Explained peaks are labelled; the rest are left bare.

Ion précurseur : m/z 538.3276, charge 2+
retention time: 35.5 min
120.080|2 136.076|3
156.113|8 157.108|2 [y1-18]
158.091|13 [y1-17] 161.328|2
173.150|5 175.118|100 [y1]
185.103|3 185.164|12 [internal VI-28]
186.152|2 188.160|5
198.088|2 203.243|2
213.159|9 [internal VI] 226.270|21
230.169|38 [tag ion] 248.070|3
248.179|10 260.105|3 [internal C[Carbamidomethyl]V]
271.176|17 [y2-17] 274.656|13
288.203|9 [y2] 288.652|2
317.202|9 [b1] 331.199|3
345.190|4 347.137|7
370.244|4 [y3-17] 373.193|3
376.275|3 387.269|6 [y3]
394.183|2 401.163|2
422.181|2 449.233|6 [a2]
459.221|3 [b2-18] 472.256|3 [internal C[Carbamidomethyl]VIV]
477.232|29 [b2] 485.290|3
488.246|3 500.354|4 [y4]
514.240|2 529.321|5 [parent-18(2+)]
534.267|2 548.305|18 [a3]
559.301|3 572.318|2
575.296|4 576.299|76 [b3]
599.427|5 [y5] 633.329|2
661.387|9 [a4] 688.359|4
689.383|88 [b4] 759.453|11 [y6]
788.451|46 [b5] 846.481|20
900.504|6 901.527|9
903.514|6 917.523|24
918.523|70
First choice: [TMT6plex]-SC[Carbamidomethyl]VIVLR, uncertain; [TMT6plex]-SC[Carbamidomethyl]VIVIR, uncertain
These differ only by I and L, which have the same mass.

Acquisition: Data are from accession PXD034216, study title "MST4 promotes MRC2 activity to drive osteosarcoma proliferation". The specimen is from Homo sapiens. Experimental condition: strain: SaOS-2; material: osteosarcoma cells; tmt mix: MST4 overexpression and empty vector control, three replicates each. Enzymatic digestion was performed using trypsin. The measurements used Orbitrap Fusion as the mass spectrometer and HCD for fragmentation.